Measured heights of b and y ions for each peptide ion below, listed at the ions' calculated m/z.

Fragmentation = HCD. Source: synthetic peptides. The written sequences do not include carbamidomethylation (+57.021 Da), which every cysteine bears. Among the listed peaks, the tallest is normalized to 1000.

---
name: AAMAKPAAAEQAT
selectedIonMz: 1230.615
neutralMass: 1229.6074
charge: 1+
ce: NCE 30
peak_mz: [274.122,319.161,345.159,473.254,519.241,570.307,641.344,712.381,758.368,783.418,886.463,912.461,957.500,1040.519,1088.541,1111.556]
intensity: [370,20,350,100,20,160,210,220,1000,210,180,200,60,180,70,200]
ann: ["b3","y3","b4","b5","y5","b6","b7","b8","y8","b9","y9","b10","y10","b11","y11","b12"]

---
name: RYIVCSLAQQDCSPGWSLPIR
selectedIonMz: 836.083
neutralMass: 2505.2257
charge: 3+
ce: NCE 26
peak_mz: [175.119,385.256,390.197,433.256,446.739,463.266,482.258,498.340,506.782,532.324,546.287,585.372,610.316,667.830,692.355,708.340,747.845,771.451,772.370,779.387,791.361,807.888,828.473,892.471,925.525,961.438,963.508,1004.954,1012.557,1091.567,1172.588,1219.625,1287.615,1334.652,1415.674,1494.683,1543.732,1581.715,1614.769]
intensity: [150,700,30,120,60,480,90,170,70,240,50,490,140,40,180,70,40,130,40,240,40,80,130,510,1000,30,480,30,300,410,190,80,320,110,150,60,60,200,30]
ann: ["y1","y3","b6++","b3","b7++","y8++","b8++","y4","y9++","b4","b9++","y5","b10++","b11++","b5","y12++","b12++","y6","y13++","b6","b13++","y14++","y7","b7","y8","b16++","b8","b17++","y9","b9","y10","b10","y11","b11","y12","b12","y13","b13","y14"]

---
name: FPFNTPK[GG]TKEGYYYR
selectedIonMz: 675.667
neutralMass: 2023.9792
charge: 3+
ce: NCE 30
peak_mz: [175.119,245.128,392.197,489.738,501.246,506.240,607.287,652.835,661.330,664.309,681.346,709.857,721.330,760.381,817.402,850.373,890.936,939.463,978.468,1079.516,1418.706]
intensity: [100,310,30,20,50,30,30,50,100,50,20,1000,210,390,460,260,810,250,90,140,70]
ann: ["y1","b2","b3","y7++","y3","b4","b5","b10++","y9++","y4","b11++","y10++","y5","y11++","y12++","y6","y13++","y14++","y7","y8","y10"]

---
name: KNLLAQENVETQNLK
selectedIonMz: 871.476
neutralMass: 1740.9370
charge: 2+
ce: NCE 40
peak_mz: [147.113,243.145,260.197,356.229,374.240,469.313,502.298,540.350,603.346,668.409,732.389,797.452,831.457,911.495,945.500,1010.563,1074.543,1139.605,1202.601,1240.653,1273.638]
intensity: [1000,737,684,895,869,369,369,263,895,105,526,105,211,369,184,211,184,79,79,53,237]
ann: ["y1","b2","y2","b3","y3","b4","y4","b5","y5","b6","y6","b7","y7","b8","y8","b9","y9","b10","y10","b11","y11"]

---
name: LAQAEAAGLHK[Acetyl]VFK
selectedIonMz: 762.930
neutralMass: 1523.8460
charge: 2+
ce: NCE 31
peak_mz: [147.113,185.128,294.181,313.187,384.224,393.250,471.282,506.801,513.267,563.355,571.322,584.304,606.840,655.341,670.870,700.414,706.388,712.362,813.498,870.520,941.557,962.505,1012.594,1132.611,1141.636,1212.674,1231.679,1340.732]
intensity: [190,300,330,590,250,160,50,90,120,320,40,110,200,30,220,460,310,80,130,870,830,50,1000,130,800,910,140,50]
ann: ["y1","b2","y2","b3","b4","y3","y8++","y9++","b5","y4","y10++","b6","y11++","b7","y12++","y5","y13++","b8","y6","y7","y8","b10","y9","b11","y10","y11","b12","y12"]

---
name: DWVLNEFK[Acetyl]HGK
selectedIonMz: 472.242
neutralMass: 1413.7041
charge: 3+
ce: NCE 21
peak_mz: [302.114,341.193,401.182,451.230,507.772,511.299,557.306,650.346,658.367,787.410,901.453]
intensity: [230,10,30,90,420,10,1000,10,20,20,50]
ann: ["b2","y3","b3","y7++","y8++","y4","y9++","y10++","y5","y6","y7"]